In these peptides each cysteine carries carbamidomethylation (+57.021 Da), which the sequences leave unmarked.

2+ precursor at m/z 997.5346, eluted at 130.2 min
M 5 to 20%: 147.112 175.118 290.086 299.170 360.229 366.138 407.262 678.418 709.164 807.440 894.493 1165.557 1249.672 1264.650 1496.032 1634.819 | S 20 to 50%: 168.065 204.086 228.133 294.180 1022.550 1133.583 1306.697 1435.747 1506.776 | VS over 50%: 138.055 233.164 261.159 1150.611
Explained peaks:
261.159	b2
233.164	a2
1150.611	y10
1306.697	y12
294.180	y2
228.133	internal VQ
1133.583	y10-NH3
1435.747	y13
1506.776	y14
1022.550	y9
407.262	y3
147.112	y1
894.493	y8
299.170	internal VQA
360.229	b3
678.418	y6
1634.819	y15
1249.672	y11
Top hit: FLVQAEGVQQSEATVLFK (prob. 99%)
Calculated mass: 1993.0520 Da
Error: +1.3 ppm
Explained intensity: 71%
Precursor neutral mass: 1993.055 Da
Residues the ladder does not order: F1-L2, S11-E12, A13-V15

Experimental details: Proteins were proteolysed with trypsin. Instrument of acquisition: Q Exactive Plus.